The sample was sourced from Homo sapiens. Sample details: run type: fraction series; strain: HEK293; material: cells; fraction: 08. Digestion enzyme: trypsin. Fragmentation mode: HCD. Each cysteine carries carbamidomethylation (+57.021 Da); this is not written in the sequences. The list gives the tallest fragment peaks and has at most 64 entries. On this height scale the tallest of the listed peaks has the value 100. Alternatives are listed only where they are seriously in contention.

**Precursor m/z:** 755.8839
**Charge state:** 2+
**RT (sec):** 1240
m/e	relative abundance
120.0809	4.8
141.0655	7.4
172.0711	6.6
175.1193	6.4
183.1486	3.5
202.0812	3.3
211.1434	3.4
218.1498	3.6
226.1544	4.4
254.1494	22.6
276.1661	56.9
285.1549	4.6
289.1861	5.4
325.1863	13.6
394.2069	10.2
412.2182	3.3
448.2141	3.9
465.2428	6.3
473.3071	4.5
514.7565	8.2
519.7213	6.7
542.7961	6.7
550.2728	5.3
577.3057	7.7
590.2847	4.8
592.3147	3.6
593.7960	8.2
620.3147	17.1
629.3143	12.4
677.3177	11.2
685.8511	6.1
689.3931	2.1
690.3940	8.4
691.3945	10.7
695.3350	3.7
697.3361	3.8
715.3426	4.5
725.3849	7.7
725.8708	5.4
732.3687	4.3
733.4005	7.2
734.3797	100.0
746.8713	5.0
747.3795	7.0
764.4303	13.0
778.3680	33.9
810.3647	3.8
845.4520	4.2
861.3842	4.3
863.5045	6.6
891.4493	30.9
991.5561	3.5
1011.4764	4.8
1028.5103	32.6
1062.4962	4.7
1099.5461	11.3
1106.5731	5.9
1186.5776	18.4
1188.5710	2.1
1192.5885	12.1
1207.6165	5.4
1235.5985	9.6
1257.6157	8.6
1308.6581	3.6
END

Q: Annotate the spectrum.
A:
- y(1) +R, 175.12
- y(2) +T, 276.17
- y(4) +GD, 448.21
- y(6) +AA, 590.28
- y(7) +S, 677.32
- y(8) +T, 778.37
- y(9) +L, 891.45
- y(10) +H, 1028.51
- y(10)++, 514.76
- y(11) +A, 1099.55
- y(11)++, 550.27
- y(12) +S, 1186.58
- y(12)++, 593.80
- y(13) +A, 1257.62
- y(13)++, 629.31
- y(14)++ +L, 685.85
- b(1) +[Carbamyl]-P, 141.07
- b(2) +L, 254.15
- b(3) +A, 325.19
- b(4) +S, 412.22
- b(6) +AH, 620.31
- b(7) +L, 733.40
- b(13), 1235.60
- y(10)-NH3, 1011.48
- b(4)-H2O, 394.21
- b(5)-H2O, 465.24
- a(2), 226.15
- a(6), 592.31
- parent-H2O++, 746.87
- parent-H2O++ M+1, 747.38

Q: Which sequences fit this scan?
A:
1) [Carbamyl]-PLASAHLTSAAGDTR [99%]

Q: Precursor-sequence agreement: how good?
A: That is an error of -0.2 ppm, since the calculated m/z is 755.8841.

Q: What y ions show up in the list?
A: y1, y2, y4, y6, y7, y8, y9, y10, y11, y12, y13 and y14.

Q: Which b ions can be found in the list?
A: b1, b2, b3, b4, b6, b7 and b13.